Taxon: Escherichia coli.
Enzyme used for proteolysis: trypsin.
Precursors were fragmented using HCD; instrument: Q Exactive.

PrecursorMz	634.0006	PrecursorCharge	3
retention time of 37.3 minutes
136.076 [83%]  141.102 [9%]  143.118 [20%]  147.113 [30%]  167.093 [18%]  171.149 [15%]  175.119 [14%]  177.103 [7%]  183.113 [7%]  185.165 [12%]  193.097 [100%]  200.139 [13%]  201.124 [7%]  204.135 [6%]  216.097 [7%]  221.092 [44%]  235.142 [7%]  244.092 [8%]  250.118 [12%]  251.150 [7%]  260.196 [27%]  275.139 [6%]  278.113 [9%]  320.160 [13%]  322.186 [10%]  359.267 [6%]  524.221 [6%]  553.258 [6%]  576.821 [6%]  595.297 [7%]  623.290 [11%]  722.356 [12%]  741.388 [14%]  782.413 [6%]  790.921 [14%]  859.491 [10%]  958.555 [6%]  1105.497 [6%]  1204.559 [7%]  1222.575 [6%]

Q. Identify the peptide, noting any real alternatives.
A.
1. GYVVTNNH(+57.02)VVDNATVIK: fairly confident, 90%

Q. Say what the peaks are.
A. imm Y 136.08, y(1) 147.11, int(VT-H2O) 183.11, a(2) 193.10, int(VT) 201.12, int(TN) 216.10, b(2) 221.09, y(2) 260.20, b(3) 320.16, y(3) 359.27, int(TNNH(+57.02)) 524.22, y(10)++ 576.82, y(13)++ 741.39, y(14)-NH3++ 782.41, y(14)++ 790.92, y(8) 859.49, y(9) 958.56

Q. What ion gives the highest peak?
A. m/z 193.097: a(2), the first 2 residues (GY), charge 1+, minus CO.

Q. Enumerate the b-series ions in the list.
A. b2 and b3.